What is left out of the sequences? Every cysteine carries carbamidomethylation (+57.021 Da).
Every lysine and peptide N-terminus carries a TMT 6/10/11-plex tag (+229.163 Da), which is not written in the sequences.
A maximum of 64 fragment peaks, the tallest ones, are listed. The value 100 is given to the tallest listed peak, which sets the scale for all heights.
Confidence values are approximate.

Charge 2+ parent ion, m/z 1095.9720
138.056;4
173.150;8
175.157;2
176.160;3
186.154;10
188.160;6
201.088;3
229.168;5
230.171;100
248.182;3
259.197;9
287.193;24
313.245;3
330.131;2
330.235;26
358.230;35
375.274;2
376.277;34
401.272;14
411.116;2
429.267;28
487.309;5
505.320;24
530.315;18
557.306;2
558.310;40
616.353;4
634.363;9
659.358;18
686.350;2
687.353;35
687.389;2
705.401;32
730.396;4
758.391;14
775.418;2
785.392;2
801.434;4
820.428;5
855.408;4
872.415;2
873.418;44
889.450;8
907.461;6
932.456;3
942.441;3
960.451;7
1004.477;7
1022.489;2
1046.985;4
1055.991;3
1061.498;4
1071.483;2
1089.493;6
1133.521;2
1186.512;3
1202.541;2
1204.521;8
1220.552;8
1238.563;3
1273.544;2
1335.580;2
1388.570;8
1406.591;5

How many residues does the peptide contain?
Residue count: 16.

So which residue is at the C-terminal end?
Lysine, written K.

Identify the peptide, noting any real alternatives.
- GAAEEADSEDS[Phospho]DAEEK | near certain, 98%

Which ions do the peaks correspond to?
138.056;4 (none)
173.150;8 (none)
175.157;2 (none)
176.160;3 (none)
186.154;10 (none)
188.160;6 (none)
201.088;3 (internal AE)
229.168;5 (none)
230.171;100 (whole tag)
248.182;3 (none)
259.197;9 (a1)
287.193;24 (b1)
313.245;3 (none)
330.131;2 (internal AEE)
330.235;26 (a2)
358.230;35 (b2)
375.274;2 (none)
376.277;34 (y1)
401.272;14 (a3)
411.116;2 (none)
429.267;28 (b3)
487.309;5 (y2-H2O)
505.320;24 (y2)
530.315;18 (a4)
557.306;2 (none)
558.310;40 (b4)
616.353;4 (y3-H2O)
634.363;9 (y3)
659.358;18 (a5)
686.350;2 (none)
687.353;35 (b5)
687.389;2 (y4-H2O)
705.401;32 (y4)
730.396;4 (a6)
758.391;14 (b6)
775.418;2 (none)
785.392;2 (none)
801.434;4 (none)
820.428;5 (y5)
855.408;4 (b7-H2O)
872.415;2 (none)
873.418;44 (b7)
889.450;8 (y6-H3PO4)
907.461;6 (none)
932.456;3 (a8)
942.441;3 (b8-H2O)
960.451;7 (b8)
1004.477;7 (y7-H3PO4)
1022.489;2 (none)
1046.985;4 (p-H3PO4^2)
1055.991;3 (none)
1061.498;4 (a9)
1071.483;2 (b9-H2O)
1089.493;6 (b9)
1133.521;2 (y8-H3PO4)
1186.512;3 (b10-H2O)
1202.541;2 (none)
1204.521;8 (b10)
1220.552;8 (y9-H3PO4)
1238.563;3 (none)
1273.544;2 (b11-H3PO4)
1335.580;2 (y10-H3PO4)
1388.570;8 (b12-H3PO4)
1406.591;5 (none)

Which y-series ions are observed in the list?
y1, y2, y3, y4 and y5.

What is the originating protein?
Tuftelin-interacting protein 11 (Tfip11, Q9ERA6), residues 89 to 104.

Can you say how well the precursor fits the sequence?
Compared with the calculated m/z (1095.9700), the error amounts to +1.8 ppm.

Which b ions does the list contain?
b1, b2, b3, b4, b5, b6, b7, b8, b9 and b10.